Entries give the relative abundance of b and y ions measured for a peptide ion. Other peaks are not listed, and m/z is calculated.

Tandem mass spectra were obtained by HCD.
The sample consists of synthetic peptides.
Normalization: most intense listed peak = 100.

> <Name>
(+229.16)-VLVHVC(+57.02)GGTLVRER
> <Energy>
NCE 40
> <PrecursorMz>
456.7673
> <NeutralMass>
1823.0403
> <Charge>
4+
Mass, rel_int (%), label
175.119, 26, y1
280.169, 1, y4^2+
304.162, 8, y2
329.239, 53, b1
336.711, 2, y5^2+
339.729, 16, b4^2+
387.235, 2, y6^2+
389.263, 2, b5^2+
415.746, 3, y7^2+
428.559, 3, y11^3+
442.323, 100, b2
444.257, 14, y8^2+
460.263, 2, y3
469.278, 2, b6^2+
497.789, 1, b7^2+
524.272, 44, y9^2+
526.300, 2, b8^2+
541.391, 90, b3
559.331, 2, y4
573.806, 22, y10^2+
642.336, 4, y11^2+
672.415, 1, y5
678.450, 8, b4
691.870, 1, y12^2+
777.518, 1, b5
830.484, 1, y7
887.506, 3, y8
1047.536, 2, y9
//

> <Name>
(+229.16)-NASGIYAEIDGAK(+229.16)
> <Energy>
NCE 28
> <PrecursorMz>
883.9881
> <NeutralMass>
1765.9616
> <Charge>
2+
Mass, rel_int (%), label
344.213, 15, b1
376.276, 20, y1
415.250, 18, b2
447.313, 3, y2
502.282, 14, b3
504.334, 100, y3
559.304, 11, b4
619.361, 18, y4
672.388, 29, b5
732.445, 16, y5
835.451, 19, b6
861.488, 13, y6
906.488, 12, b7
932.525, 14, y7
1035.531, 15, b8
1095.588, 24, y8
1148.615, 8, b9
1208.672, 2, y9
1263.642, 48, b10
1265.694, 9, y10
1352.726, 9, y11
1391.700, 6, b12
1423.763, 5, y12
//

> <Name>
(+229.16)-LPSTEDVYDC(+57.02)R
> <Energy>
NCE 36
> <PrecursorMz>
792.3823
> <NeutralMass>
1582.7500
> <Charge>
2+
Mass, rel_int (%), label
175.119, 8, y1
335.150, 100, y2
343.254, 54, b1
440.307, 1, b2
450.177, 2, y3
527.339, 2, b3
613.240, 2, y4
628.387, 1, b4
712.308, 15, y5
757.429, 2, b5
827.335, 3, y6
872.456, 11, b6
956.378, 1, y7
971.525, 2, b7
1057.426, 1, y8
1144.458, 2, y9
1241.510, 17, y10
1249.615, 5, b9
//

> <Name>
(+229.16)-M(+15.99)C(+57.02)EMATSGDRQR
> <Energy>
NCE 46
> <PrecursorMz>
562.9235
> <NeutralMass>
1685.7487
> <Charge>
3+
Mass, rel_int (%), label
175.119, 100, y1
230.143, 89, y3^2+
287.656, 6, y4^2+
303.178, 70, y2
316.167, 9, y5^2+
359.683, 16, y6^2+
377.206, 22, b1
410.207, 9, y7^2+
445.726, 11, y8^2+
459.279, 48, y3
511.246, 34, y9^2+
537.236, 41, b2
575.767, 38, y10^2+
631.327, 9, y5
655.782, 27, y11^2+
666.279, 48, b3
718.359, 11, y6
797.319, 11, b4
819.407, 15, y7
890.444, 10, y8
1021.484, 6, y9
//

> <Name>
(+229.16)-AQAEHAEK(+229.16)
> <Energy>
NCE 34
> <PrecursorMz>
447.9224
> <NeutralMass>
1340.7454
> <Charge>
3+
Mass, rel_int (%), label
301.207, 4, b1
357.211, 37, y4^2+
376.276, 29, y1
383.706, 82, b5^2+
419.224, 18, b6^2+
429.266, 15, b2
483.746, 11, b7^2+
500.303, 22, b3
505.318, 58, y2
576.355, 83, y3
629.346, 100, b4
713.414, 8, y4
766.405, 3, b5
837.442, 2, b6
//

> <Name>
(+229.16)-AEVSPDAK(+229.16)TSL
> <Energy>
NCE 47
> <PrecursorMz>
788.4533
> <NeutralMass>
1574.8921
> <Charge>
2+
Mass, rel_int (%), label
301.207, 47, b1
430.250, 100, b2
529.318, 27, b3
616.350, 19, b4
628.866, 1, b8^2+
677.440, 5, y4
748.477, 10, y5
828.430, 15, b6
899.467, 3, b7
960.556, 4, y7
1047.588, 2, y8
//

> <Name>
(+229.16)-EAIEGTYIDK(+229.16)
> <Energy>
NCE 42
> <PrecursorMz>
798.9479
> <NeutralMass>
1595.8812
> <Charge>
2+
Mass, rel_int (%), label
359.213, 100, b1
376.276, 92, y1
430.250, 99, b2
491.303, 22, y2
543.334, 34, b3
604.387, 10, y3
672.377, 21, b4
729.398, 14, b5
767.450, 7, y4
830.446, 14, b6
868.498, 3, y5
925.519, 7, y6
993.509, 6, b7
1054.562, 5, y7
1106.593, 3, b8
1167.646, 2, y8
1221.620, 4, b9
1238.683, 2, y9
//

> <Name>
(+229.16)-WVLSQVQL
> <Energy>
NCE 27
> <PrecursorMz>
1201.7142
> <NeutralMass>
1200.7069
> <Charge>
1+
Mass, rel_int (%), label
260.160, 2, y2
359.229, 1, y3
416.250, 25, b1
515.318, 52, b2
574.320, 1, y5
628.402, 61, b3
687.404, 2, y6
715.434, 34, b4
786.472, 3, y7
843.493, 71, b5
942.561, 100, b6
1070.620, 49, b7
//

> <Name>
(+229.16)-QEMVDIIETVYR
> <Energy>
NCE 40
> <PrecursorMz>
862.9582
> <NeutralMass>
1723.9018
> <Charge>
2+
Mass, rel_int (%), label
175.119, 54, y1
338.182, 8, y2
358.229, 35, b1
437.251, 7, y3
487.271, 37, b2
538.298, 29, y4
618.312, 32, b3
667.341, 6, y5
717.380, 10, b4
780.425, 8, y6
832.407, 100, b5
893.509, 38, y7
945.491, 41, b6
1008.536, 9, y8
1058.575, 10, b7
1107.604, 7, y9
1187.618, 9, b8
1238.645, 9, y10
1367.688, 9, y11
//

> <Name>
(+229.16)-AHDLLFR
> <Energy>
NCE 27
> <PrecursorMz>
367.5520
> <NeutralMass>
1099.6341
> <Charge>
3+
Mass, rel_int (%), label
175.119, 15, y1
218.139, 1, y3^2+
219.637, 76, b2^2+
277.150, 100, b3^2+
301.207, 19, b1
322.187, 31, y2
333.692, 14, b4^2+
390.234, 2, b5^2+
400.724, 2, y6^2+
435.271, 43, y3
438.266, 13, b2
548.355, 17, y4
553.293, 17, b3
663.382, 12, y5
666.377, 2, b4
//

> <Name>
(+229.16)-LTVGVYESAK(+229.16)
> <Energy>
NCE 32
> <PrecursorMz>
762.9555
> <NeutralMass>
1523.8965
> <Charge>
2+
Mass, rel_int (%), label
343.254, 86, b1
376.276, 54, y1
444.302, 86, b2
447.313, 27, y2
534.345, 69, y3
543.370, 55, b3
600.392, 60, b4
663.387, 41, y4
699.460, 61, b5
826.451, 84, y5
862.524, 26, b6
925.519, 23, y6
982.541, 100, y7
991.566, 36, b7
1078.598, 19, b8
1081.609, 40, y8
1149.635, 13, b9
1182.657, 73, y9
//

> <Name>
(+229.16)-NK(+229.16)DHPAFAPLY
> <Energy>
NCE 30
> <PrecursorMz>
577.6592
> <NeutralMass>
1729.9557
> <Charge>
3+
Mass, rel_int (%), label
182.081, 14, y1
295.165, 6, y2
392.218, 24, y3
408.753, 16, b3^2+
463.255, 3, y4
477.282, 51, b4^2+
525.808, 5, b5^2+
561.327, 29, b6^2+
634.861, 49, b7^2+
670.380, 100, b8^2+
718.906, 4, b9^2+
775.448, 7, b10^2+
816.498, 6, b3
953.557, 3, b4
//

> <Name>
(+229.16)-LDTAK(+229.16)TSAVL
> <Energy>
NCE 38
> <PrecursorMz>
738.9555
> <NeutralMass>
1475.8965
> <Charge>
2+
Mass, rel_int (%), label
231.170, 7, y2
343.254, 26, b1
458.281, 57, b2
494.316, 22, b5^2+
544.839, 19, b6^2+
559.329, 11, b3
588.355, 58, b7^2+
623.874, 100, b8^2+
630.366, 11, b4
673.408, 54, b9^2+
847.545, 6, y6
918.582, 4, y7
1019.630, 12, y8
1134.657, 9, y9
//

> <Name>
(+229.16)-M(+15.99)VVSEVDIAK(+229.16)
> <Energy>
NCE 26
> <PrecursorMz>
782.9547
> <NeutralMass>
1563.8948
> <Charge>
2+
Mass, rel_int (%), label
376.276, 48, y1
377.206, 25, b1
447.313, 34, y2
476.274, 24, b2
560.397, 100, y3
575.342, 43, b3
675.424, 25, y4
791.417, 31, b5
890.485, 20, b6
903.535, 21, y6
990.567, 92, y7
1005.512, 90, b7
1089.635, 62, y8
1188.704, 42, y9
//